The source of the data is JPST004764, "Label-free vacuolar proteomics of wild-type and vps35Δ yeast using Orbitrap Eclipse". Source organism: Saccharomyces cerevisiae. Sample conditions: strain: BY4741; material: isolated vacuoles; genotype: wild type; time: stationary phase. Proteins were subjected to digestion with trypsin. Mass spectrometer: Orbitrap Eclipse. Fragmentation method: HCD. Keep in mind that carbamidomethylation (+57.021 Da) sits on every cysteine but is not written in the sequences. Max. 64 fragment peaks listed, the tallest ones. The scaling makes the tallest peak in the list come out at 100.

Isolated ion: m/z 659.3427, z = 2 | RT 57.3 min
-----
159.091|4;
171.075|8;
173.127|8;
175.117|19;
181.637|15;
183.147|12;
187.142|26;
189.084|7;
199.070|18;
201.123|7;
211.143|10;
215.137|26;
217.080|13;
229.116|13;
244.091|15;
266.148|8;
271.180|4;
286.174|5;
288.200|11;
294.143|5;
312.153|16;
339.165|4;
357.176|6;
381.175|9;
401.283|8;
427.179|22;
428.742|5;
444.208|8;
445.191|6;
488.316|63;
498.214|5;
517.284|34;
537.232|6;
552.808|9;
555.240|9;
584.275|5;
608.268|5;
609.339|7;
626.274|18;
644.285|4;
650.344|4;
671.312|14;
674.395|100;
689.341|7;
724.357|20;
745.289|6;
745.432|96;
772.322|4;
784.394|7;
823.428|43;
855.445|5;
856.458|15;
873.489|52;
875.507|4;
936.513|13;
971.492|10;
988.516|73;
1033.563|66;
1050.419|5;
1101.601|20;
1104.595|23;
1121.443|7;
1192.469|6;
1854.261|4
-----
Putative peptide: ESLDQAWSLLR
Probability correct: 0.99
Modified residues: none
Calculated monoisotopic mass: 1316.6725 Da
Precursor error: -1.2 ppm
Bonds covered: 9 of 10
From protein: V-type proton ATPase subunit B (VMA2, P16140)
Position in protein: 456-466
Protein's organism: Saccharomyces cerevisiae
Peptide ends: one end was not made by the enzyme
Ion assignments:
159.091: imm W
173.127: internal-SL-CO
175.117: y1+
189.084: a2+
199.070: b2-H2O+
201.123: internal-SL
217.080: b2+
229.116: internal-LD
244.091: internal-DQ
288.200: y2+
312.153: b3-H2O+
357.176: internal-LDQ
401.283: y3+
427.179: b4-H2O+
444.208: internal-SLDQ
445.191: b4+
488.316: y4+
555.240: b5-H2O+
626.274: b6-H2O+
644.285: b6+
674.395: y5+
745.432: y6+
856.458: y7-NH3+
873.489: y7+
971.492: y8-NH3+
988.516: y8+
1101.601: y9+